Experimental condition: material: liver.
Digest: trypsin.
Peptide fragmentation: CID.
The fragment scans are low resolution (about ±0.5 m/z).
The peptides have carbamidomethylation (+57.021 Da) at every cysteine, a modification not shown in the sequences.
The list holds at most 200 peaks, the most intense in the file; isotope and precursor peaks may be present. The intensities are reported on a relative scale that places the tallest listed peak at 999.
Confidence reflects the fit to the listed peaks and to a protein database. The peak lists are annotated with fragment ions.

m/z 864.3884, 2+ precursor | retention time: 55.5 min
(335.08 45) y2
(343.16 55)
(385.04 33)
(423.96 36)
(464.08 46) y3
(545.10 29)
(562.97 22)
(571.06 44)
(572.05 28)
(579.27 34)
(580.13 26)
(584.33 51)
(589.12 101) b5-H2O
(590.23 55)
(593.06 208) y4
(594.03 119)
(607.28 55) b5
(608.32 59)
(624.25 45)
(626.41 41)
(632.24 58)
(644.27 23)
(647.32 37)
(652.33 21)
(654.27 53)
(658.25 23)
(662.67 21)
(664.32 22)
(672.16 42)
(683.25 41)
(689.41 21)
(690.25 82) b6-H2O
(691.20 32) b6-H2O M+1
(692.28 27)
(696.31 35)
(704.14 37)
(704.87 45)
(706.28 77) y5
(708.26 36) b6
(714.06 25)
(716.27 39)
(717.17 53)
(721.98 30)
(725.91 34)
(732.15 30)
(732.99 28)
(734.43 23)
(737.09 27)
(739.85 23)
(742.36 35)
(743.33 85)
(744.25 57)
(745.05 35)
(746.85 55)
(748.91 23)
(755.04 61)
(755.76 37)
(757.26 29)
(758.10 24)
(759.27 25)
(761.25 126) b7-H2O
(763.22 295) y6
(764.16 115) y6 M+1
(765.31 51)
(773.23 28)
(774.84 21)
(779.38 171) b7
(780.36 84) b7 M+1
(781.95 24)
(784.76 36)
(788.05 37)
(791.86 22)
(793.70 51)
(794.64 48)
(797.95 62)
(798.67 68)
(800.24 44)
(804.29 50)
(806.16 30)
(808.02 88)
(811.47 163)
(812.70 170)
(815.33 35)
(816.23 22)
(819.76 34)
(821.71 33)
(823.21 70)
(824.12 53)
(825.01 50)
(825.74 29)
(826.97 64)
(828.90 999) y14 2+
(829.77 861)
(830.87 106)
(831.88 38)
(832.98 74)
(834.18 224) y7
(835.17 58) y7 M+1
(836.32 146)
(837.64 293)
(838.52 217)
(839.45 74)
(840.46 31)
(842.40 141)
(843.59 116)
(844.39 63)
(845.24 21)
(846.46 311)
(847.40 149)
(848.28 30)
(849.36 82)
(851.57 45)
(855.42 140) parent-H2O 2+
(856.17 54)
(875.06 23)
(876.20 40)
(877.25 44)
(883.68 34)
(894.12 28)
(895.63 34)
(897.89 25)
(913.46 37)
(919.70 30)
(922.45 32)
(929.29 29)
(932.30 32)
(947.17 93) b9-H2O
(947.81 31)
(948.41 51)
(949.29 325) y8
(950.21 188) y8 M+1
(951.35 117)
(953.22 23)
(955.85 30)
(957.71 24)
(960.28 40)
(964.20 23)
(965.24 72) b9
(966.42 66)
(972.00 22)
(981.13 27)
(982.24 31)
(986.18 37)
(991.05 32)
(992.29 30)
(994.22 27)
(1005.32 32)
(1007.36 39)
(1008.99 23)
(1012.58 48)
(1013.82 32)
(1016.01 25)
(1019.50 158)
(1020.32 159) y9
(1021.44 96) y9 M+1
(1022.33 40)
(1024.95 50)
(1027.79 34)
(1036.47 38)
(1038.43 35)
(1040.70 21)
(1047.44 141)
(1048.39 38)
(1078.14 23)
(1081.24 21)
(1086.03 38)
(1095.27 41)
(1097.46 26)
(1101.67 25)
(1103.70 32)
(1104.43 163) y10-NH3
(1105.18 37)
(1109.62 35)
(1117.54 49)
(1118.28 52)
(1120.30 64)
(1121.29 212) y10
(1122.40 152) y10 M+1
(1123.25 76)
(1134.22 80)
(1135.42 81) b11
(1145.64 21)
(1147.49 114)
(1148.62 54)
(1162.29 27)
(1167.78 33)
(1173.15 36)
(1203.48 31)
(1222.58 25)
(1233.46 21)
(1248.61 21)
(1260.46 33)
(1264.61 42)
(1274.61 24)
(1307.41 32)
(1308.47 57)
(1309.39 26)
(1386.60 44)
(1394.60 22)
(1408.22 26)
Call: AFTTWTAN(deam)AGIEECR
Confidence in the match: high
Alternative assignments: none close
Modifications: deamidation on N8
Formula: C74H110N20O26S
Bonds covered: 10 of 14